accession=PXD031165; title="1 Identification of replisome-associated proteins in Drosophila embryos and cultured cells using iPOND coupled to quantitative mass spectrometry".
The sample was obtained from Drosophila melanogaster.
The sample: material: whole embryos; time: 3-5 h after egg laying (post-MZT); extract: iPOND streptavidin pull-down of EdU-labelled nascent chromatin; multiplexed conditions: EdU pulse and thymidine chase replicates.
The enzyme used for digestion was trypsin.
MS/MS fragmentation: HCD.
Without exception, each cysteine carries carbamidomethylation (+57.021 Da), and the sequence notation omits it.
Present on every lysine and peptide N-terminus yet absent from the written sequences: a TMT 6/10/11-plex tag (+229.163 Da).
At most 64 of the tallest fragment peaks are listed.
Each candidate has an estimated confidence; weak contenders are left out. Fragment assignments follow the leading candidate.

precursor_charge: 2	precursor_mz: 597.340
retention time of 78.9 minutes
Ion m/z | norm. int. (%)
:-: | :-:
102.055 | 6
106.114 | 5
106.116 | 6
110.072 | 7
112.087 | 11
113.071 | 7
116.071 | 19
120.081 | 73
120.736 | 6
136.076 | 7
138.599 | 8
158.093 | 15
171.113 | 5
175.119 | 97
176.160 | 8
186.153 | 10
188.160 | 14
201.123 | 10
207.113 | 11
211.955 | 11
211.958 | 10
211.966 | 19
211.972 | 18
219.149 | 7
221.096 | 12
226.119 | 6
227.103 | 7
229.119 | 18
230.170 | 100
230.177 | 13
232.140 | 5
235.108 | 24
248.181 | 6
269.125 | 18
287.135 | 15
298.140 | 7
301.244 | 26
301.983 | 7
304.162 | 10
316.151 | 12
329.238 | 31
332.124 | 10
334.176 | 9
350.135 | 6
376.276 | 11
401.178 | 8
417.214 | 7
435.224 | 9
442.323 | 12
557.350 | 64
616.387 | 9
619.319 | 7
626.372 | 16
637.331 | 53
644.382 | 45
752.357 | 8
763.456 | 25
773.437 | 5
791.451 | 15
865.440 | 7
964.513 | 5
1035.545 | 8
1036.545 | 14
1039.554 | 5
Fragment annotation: imm(E) = 102.055 | imm(R-NH3) = 112.087 | imm(F) = 120.081 | y1-NH3 = 158.093 | y1 = 175.119 | internal LD-CO = 201.123 | internal SF-CO = 207.113 | internal LD = 229.119 | tag ion = 230.170 | internal SF = 235.108 | y2-NH3 = 287.135 | internal LDS-H2O = 298.140 | a1 = 301.244 | y2 = 304.162 | internal LDS = 316.151 | b1 = 329.238 | internal DSF-H2O = 332.124 | internal SFV = 334.176 | internal DSF = 350.135 | b2 = 442.323 | b3 = 557.350 | a4 = 616.387 | y5-H2O = 619.319 | b4-H2O = 626.372 | y5 = 637.331 | b4 = 644.382 | y6 = 752.357 | a5 = 763.456 | b5-H2O = 773.437 | b5 = 791.451 | y7 = 865.440
Rank 1: VLDSFVER 99%
Modified residues: only the fixed ones | Monoisotopic mass: 1192.6655 Da | Share of listed intensity explained: 71% | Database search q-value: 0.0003 | Measured neutral mass: 1192.665 Da | Order not shown by the fragments: none